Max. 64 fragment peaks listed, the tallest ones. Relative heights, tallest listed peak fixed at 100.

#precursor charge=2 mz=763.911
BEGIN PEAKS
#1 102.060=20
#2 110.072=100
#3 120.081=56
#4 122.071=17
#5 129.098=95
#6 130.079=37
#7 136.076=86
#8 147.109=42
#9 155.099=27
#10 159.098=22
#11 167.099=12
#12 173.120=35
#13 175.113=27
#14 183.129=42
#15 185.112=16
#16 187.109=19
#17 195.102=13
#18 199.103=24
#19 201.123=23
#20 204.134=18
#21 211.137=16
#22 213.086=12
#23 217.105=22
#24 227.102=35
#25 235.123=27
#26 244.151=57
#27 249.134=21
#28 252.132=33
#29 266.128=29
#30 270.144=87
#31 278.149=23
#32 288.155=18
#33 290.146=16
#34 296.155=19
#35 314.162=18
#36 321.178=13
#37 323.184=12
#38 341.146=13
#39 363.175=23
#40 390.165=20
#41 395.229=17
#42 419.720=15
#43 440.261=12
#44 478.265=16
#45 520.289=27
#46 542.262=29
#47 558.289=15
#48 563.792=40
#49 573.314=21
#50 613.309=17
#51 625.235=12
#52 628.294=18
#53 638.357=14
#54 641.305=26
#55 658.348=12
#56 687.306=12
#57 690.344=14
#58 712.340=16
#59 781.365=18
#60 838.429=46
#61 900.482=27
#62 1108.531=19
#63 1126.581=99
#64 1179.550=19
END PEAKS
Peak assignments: 120.081 -> Imm-F, 136.076 -> Imm-Y, 201.123 -> b2, 270.144 -> b3-H2O, 288.155 -> b3, 390.165 -> int. PEY, 563.792 -> y9^2+, 638.357 -> y5, 900.482 -> y7, 1126.581 -> y9
Likeliest peptide: ISSLPEYVSEFKK [probable]
Modified residues: none | Chemical formula: C71H111N15O22 | Explained intensity: 26% | Bond coverage: 5 of 12 | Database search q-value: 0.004 | Observed mass: 1525.807 Da

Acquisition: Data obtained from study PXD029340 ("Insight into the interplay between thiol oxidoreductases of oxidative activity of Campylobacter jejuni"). Material from Campylobacter jejuni subsp. jejuni 81116 was analysed. Recorded for this sample: strain: 81116; genome: CP000814; material: cells; extract: periplasmic proteins (osmotic shock, TCA precipitation); medium: BHI with 5% fetal bovine serum; time: 16-18 h; setting: microaerobic, 37 °C. Digested with trypsin. Spectra were acquired on Q Exactive.